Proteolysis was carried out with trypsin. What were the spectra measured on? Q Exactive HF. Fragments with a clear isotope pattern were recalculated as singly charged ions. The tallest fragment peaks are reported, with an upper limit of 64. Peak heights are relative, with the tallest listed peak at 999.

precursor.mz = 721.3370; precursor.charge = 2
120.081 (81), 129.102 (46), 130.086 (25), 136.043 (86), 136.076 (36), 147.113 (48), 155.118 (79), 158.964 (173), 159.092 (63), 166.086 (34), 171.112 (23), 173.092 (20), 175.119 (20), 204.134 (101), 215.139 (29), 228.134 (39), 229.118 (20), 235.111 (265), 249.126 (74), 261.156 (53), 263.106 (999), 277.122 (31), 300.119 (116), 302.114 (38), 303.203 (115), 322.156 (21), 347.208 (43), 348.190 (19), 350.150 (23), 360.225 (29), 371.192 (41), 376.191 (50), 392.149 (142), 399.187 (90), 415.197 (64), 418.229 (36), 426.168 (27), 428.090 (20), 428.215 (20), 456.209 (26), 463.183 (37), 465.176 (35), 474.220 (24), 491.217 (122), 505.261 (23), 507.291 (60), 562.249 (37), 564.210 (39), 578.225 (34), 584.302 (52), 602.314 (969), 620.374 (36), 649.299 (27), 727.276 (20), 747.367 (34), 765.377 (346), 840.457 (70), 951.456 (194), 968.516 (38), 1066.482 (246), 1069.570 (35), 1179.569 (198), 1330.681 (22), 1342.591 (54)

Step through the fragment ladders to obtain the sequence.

Precursor m/z 721.3370 at 2+ works out to 1440.659 Da neutral mass.

The y-ion series, read from the C-terminus, with a start of 19.018 (water plus a proton):
y1 147.113: +128.095 = K
y2 204.134: +57.021 = G
y3 303.203: +99.069 = V
y4 418.229: +115.026 = D
y5 505.261: +87.032 = S
y6 602.314: +97.053 = P
y7 765.377: +163.063 = Y
y8 951.456: +186.079 = W
y9 1066.482: +115.026 = D
y10 1179.569: +113.087 = L/I
y11 1342.591: +163.022 = M(+31.99)
Difference between MH+ and the last y ion: 99.08 = V

With a proton (1.007) as the starting point, the b ladder from the N-terminus reads:
b2 263.106: +262.099 = a gap, perhaps D + F, or M + M
b3 376.191: +113.085 = L/I
b4 491.217: +115.026 = D

For the matched peptide, VM[+31.9898]IDWYPSDVGK, the calculated mass is 1440.660 Da. Note that the steps do not separate L from I.

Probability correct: 0.90
What each peak is:
- y1-H2O, 129.102
- y1-NH3, 130.086
- immonium Y, 136.076
- y1, 147.113
- immonium W, 159.092
- y2, 204.134
- internal ID, 229.118
- a2, 235.111
- internal M[+31.9898]I-CO, 249.126
- b2, 263.106
- internal M[+31.9898]I, 277.122
- internal PSD, 300.119
- internal DW, 302.114
- y3, 303.203
- internal WY-CO, 322.156
- internal WY, 350.150
- b3, 376.191
- internal M[+31.9898]ID, 392.149
- internal PSDV, 399.187
- internal IDW, 415.197
- y4, 418.229
- internal PSDVG, 456.209
- internal YPSD, 463.183
- internal DWY, 465.176
- b4, 491.217
- y5, 505.261
- internal M[+31.9898]IDW, 578.225
- y6-H2O, 584.302
- y6, 602.314
- y7-H2O, 747.367
- y7, 765.377
- y8, 951.456
- y9, 1066.482
- y10, 1179.569
- y11, 1342.591